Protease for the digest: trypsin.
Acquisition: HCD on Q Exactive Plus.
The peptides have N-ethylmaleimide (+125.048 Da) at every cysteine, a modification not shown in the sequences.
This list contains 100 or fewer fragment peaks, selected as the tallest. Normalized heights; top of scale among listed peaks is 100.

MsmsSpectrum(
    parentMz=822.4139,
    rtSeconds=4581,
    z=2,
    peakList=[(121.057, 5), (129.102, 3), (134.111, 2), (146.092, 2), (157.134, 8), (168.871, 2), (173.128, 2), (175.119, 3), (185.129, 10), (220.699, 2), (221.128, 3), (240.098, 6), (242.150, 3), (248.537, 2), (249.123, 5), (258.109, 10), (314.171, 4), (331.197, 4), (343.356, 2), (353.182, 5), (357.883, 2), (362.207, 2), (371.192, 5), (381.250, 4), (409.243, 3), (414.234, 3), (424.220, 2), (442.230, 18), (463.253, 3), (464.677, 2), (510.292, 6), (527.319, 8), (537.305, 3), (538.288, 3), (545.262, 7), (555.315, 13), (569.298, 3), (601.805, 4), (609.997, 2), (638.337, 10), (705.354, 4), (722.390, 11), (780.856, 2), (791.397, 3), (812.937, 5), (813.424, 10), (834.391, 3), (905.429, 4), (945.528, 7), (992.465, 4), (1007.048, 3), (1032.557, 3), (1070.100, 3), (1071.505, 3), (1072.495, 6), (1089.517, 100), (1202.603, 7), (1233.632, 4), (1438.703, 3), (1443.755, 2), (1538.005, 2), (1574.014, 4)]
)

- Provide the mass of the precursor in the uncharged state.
  It comes to 1642.813 Da, via (m/z − 1.00728) × 2.

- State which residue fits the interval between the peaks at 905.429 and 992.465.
  The observed gap, 87.036, agrees with the residue mass of serine (S), 87.032.

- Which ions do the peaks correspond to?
  y4 (463.253); y6 +NQ (705.354); y7 +E (834.391); y8 +A (905.429); y9 +S (992.465); y10 +P (1089.517); y10 2+ (545.262); y11 +L (1202.603); y11 2+ (601.805); b2 +AL (185.129); b3 +E (314.171); b4 +Q (442.230); b5 +L (555.315); y1-H2O (129.102); y10-H2O (1071.505); y10-NH3 (1072.495); b4-H2O (424.220); b5-H2O (537.305); b5-NH3 (538.288); a2 (157.134); a4 (414.234); a5 (527.319); internal EQ-H2O (240.098); internal QL (242.150); internal EQ (258.109); internal LEQ-H2O (353.182); internal LEQ (371.192)

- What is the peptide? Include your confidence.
  #1 ALEQLPSAENQQTSK: 0.99

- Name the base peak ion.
  m/z 1089.517, ion y10, the last 10 residues (PSAENQQTSK), charge 1+.

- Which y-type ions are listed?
  y4, y6, y7, y8, y9, y10 and y11.